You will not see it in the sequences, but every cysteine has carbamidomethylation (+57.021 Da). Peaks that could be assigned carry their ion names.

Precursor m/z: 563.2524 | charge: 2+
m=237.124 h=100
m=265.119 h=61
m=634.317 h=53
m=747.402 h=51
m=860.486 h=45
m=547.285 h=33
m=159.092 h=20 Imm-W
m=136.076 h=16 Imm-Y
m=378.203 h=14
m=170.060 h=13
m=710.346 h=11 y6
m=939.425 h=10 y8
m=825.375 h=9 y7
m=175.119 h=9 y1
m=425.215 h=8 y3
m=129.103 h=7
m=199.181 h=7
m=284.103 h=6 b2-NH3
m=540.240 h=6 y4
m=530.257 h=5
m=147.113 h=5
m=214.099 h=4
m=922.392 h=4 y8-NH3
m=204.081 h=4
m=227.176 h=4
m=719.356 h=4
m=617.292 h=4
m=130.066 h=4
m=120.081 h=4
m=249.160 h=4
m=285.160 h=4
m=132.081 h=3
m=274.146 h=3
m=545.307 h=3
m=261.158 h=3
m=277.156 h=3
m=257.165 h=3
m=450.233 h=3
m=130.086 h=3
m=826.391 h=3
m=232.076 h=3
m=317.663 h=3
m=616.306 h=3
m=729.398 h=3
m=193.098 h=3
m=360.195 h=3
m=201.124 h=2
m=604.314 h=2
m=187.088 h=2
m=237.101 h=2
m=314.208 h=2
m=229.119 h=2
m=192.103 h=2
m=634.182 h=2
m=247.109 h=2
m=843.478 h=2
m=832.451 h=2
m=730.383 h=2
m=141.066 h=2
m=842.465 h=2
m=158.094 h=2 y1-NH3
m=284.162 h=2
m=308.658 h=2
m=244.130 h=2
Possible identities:
#1 WNDGLDSYR | confident, 99%
Mods: none; Elemental formula: C49H68N14O17; Precursor error: +1.4 ppm; Explained intensity: 17%; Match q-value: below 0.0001; Neutral mass: 1124.490 Da

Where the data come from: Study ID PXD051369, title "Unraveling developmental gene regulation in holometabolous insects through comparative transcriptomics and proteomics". Organism(s): Bombyx mori. Recorded for this sample: material: whole animal; time: pupa, day 3 post-pupation; stage: pupa. The digest was prepared with trypsin. Instrument = Orbitrap Exploris 480; fragmentation = HCD.